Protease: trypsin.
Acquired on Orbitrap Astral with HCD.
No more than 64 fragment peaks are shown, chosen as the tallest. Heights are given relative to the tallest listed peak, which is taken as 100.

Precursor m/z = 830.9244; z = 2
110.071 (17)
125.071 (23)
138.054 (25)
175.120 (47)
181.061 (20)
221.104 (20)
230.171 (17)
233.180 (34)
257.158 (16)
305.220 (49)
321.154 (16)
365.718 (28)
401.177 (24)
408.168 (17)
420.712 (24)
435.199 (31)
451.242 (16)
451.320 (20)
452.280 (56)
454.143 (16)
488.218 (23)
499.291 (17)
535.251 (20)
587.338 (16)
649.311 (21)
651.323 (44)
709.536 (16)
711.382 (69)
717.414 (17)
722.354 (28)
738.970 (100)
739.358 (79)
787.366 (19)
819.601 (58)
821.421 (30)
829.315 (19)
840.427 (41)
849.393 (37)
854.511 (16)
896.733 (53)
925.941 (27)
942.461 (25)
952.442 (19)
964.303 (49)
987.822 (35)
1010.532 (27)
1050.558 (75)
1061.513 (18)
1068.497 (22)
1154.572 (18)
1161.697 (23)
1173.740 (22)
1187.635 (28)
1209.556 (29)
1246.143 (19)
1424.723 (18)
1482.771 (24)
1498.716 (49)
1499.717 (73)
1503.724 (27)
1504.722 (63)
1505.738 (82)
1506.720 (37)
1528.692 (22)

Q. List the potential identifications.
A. (tmtpro)-FMQEVAAQNYR
Certainty: 99%

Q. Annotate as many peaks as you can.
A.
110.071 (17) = ?
125.071 (23) = ?
138.054 (25) = ?
175.120 (47) = y1
181.061 (20) = ?
221.104 (20) = ?
230.171 (17) = ?
233.180 (34) = ?
257.158 (16) = ?
305.220 (49) = ?
321.154 (16) = y2-NH3
365.718 (28) = ?
401.177 (24) = ?
408.168 (17) = ?
420.712 (24) = ?
435.199 (31) = y3-NH3
451.242 (16) = ?
451.320 (20) = ?
452.280 (56) = b1
454.143 (16) = ?
488.218 (23) = internal-MQEV
499.291 (17) = ?
535.251 (20) = ?
587.338 (16) = ?
649.311 (21) = ?
651.323 (44) = y5
709.536 (16) = ?
711.382 (69) = b3
717.414 (17) = ?
722.354 (28) = y6
738.970 (100) = ?
739.358 (79) = ?
787.366 (19) = ?
819.601 (58) = ?
821.421 (30) = y7
829.315 (19) = ?
840.427 (41) = b4
849.393 (37) = ?
854.511 (16) = ?
896.733 (53) = ?
925.941 (27) = ?
942.461 (25) = ?
952.442 (19) = ?
964.303 (49) = ?
987.822 (35) = ?
1010.532 (27) = b6
1050.558 (75) = ?
1061.513 (18) = y9-NH3
1068.497 (22) = ?
1154.572 (18) = ?
1161.697 (23) = ?
1173.740 (22) = ?
1187.635 (28) = ?
1209.556 (29) = y10
1246.143 (19) = ?
1424.723 (18) = ?
1482.771 (24) = ?
1498.716 (49) = ?
1499.717 (73) = ?
1503.724 (27) = ?
1504.722 (63) = ?
1505.738 (82) = ?
1506.720 (37) = ?
1528.692 (22) = ?